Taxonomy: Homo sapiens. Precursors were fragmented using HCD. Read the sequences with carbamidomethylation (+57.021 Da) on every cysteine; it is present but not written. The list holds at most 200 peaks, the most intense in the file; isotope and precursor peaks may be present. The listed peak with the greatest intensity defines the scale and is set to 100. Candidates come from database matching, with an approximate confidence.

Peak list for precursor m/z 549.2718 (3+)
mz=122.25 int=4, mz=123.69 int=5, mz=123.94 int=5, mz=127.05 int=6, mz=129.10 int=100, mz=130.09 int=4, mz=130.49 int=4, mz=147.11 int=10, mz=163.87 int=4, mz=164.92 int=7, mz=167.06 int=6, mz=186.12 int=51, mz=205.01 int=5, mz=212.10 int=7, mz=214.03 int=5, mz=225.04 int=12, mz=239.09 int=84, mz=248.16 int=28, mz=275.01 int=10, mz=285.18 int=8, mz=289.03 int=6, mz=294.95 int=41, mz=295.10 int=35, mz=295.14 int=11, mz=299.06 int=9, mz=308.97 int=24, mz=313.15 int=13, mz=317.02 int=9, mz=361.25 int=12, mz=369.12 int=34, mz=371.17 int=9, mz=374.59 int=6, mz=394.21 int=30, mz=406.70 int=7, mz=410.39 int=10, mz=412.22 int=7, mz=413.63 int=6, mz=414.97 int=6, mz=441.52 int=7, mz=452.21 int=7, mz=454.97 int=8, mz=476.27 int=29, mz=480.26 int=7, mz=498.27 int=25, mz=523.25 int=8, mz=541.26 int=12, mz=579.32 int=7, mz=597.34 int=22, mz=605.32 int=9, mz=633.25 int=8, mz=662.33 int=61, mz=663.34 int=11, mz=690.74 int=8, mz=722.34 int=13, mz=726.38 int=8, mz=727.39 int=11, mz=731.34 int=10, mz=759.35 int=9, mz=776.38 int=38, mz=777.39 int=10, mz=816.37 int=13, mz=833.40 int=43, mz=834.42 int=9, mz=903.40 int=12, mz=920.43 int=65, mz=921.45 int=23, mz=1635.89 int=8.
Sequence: GKPGGTVESGNGEDLTK (prob. 99%)
Mods: none
Monoisotopic mass: 1644.7955 Da
Precursor mass error: -1.2 ppm
Backbone bonds with an ion: 12 of 16
Ions assigned:
y1-H2O	129.10
y1-NH3	130.09
y1	147.11
b2	186.12
int. PGG	212.10
y2	248.16
int. PGGT	313.15
y3	361.25
int. PGGTV	412.22
y9-NH3²⁺	452.21
y4	476.27
b6-H2O	480.26
b6	498.27
int. PGGTVE	541.26
b7-H2O	579.32
b7	597.34
y5	605.32
y6	662.33
y6 isotope	663.34
y15-NH3²⁺	722.34
b8	726.38
y7-NH3	759.35
y7	776.38
y8-NH3	816.37
y8	833.40
y9-NH3	903.40
y9	920.43